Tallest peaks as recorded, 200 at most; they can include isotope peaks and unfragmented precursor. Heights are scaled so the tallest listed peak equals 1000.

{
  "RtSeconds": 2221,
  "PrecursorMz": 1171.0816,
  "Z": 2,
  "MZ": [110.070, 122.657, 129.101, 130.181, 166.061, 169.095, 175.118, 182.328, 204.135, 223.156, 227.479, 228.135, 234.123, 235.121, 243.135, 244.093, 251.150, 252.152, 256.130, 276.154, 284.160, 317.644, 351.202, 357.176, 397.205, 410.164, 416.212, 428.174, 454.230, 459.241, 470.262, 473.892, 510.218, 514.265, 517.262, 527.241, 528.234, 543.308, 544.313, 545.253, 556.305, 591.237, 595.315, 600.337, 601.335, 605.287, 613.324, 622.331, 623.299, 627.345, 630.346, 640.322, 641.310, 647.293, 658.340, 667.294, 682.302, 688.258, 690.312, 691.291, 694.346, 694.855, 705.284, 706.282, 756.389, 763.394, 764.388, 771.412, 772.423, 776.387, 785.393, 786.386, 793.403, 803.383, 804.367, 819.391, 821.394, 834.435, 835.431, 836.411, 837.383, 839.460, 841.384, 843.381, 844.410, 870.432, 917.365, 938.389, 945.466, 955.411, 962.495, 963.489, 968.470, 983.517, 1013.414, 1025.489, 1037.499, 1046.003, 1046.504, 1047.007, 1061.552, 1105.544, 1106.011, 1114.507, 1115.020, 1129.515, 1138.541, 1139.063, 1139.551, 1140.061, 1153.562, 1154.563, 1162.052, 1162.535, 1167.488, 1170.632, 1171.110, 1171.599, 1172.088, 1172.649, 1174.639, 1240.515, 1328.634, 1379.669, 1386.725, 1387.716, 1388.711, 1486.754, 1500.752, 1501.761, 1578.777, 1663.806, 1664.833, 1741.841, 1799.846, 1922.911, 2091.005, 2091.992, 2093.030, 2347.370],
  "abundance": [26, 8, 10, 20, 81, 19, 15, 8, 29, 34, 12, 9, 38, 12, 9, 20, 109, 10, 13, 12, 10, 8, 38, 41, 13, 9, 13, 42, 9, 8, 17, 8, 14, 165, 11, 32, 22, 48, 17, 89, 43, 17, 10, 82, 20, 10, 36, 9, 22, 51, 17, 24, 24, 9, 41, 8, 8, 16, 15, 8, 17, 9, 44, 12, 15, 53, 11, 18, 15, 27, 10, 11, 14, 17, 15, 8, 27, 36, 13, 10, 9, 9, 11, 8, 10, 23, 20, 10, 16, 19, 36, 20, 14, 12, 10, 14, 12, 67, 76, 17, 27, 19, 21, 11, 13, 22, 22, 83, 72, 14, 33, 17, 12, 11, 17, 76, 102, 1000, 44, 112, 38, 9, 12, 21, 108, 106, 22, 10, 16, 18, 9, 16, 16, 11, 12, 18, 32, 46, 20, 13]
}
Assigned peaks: 276.154 = y2 +EK, 543.308 = y5 +PGL, 600.337 = y6 +G, 763.394 = y7 +Y, 834.435 = y8 +A, 962.495 = y9 +Q, 1061.552 = y10 +V, 1174.639 = y11 +L, 1386.725 = y13 +PD, 1500.752 = y14 +N, 1663.806 = y15 +Y, 1922.911 = y18 +SGD, 2091.005 = y20 +PA, 1046.003 = y20^2, 251.150 = b2 +IH, 841.384 = b8, 955.411 = b9 +N, 1167.488 = b11 +PD, 1379.669 = b13 +LV, 1578.777 = b15 +QA, 1741.841 = b16 +Y, 129.101 = y1-18, 945.466 = y9-17, 1037.499 = y20-17^2, 1105.544 = y21-18^2, 1106.011 = y21-17^2, 938.389 = b9-17, 223.156 = a2, 1162.052 = prec-18^2, 256.130 = internal PAS, 397.205 = internal PGLE, 428.174 = internal PASGD, 591.237 = internal PASGDY, 110.070 = immonium H, 252.152 = b2 13C, 544.313 = y5 13C, 601.335 = y6 13C, 835.431 = y8 13C, 1046.504 = y20^2 13C, 1047.007 = y20^2 13C2, 1501.761 = y14 13C, 2091.992 = y20 13C
Proposed peptide: IHPASGDYNPDLVQAYGPGLEK (prob. 99%)
Formula: C105H157N27O34; Precursor error: +4.3 ppm; Matched intensity: 27%; From protein: Filamin B (FLNB, E1BKX7); Location: 636-657; Observed mass: 2340.149 Da; Order not fixed by the main ion series: I1-H2, P3-A4, S5-D7, P10-D11, P18-L20, E21-K22

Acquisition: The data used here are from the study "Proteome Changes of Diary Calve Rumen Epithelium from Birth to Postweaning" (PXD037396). Taxonomy: Bos taurus. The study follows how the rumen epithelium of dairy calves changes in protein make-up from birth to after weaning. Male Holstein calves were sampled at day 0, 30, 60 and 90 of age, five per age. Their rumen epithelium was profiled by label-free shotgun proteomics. Recorded for this sample: strain: Holstein; material: rumen epithelium. Cleaved with trypsin. For these measurements the instrument was Q Exactive HF and fragmentation was done by HCD.